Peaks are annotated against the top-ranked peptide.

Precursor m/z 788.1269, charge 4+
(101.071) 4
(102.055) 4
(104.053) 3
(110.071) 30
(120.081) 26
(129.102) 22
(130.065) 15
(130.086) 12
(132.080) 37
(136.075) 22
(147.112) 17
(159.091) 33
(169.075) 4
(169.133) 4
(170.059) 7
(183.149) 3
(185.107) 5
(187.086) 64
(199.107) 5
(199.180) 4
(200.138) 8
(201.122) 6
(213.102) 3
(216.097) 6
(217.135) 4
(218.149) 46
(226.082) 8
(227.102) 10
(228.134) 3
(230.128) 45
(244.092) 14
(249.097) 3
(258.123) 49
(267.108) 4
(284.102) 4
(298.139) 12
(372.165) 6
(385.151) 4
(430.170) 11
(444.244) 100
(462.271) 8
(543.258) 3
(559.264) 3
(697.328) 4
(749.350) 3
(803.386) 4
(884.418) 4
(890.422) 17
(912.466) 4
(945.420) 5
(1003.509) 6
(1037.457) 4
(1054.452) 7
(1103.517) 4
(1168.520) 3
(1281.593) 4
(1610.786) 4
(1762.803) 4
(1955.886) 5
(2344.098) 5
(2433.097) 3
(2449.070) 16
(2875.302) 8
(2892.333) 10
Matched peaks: 147.112: y1, 218.149: y2, 444.244: y4, 559.264: y5, 803.386: y7, 890.422: y8, 1003.509: y9, 749.350: y13++, 1610.786: y14, 2892.333: y24, 258.123: b2, 372.165: b3, 129.102: y1-H2O, 130.086: y1-NH3, 200.138: y2-H2O, 201.122: y2-NH3, 2875.302: y24-NH3, 230.128: a2, 199.107: internal PE-CO, 216.097: internal NE-CO, 226.082: internal NE-H2O, 227.102: internal PE, 228.134: internal IN, 244.092: internal NE, 249.097: internal EH-H2O, 267.108: internal EH, 298.139: internal PEA, 430.170: internal WNE, 543.258: internal NEWL, 101.071: Q immonium, 102.055: E immonium, 104.053: M immonium, 110.071: H immonium, 159.091: W immonium
Suggested sequence: AWNEWLEHQTMLINENHLSMIDPEAK
Estimated confidence: 0.90
Calculated mass: 3148.4746 Da; Matched intensity: 64%; Bonds covered: 11 of 25; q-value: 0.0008; Neutral mass: 3148.478 Da

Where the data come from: Protein digestion was performed with trypsin. Instrument = Q Exactive. Peaks come from MaxQuant's processed lists, in which most multiply charged fragments are given as 1+.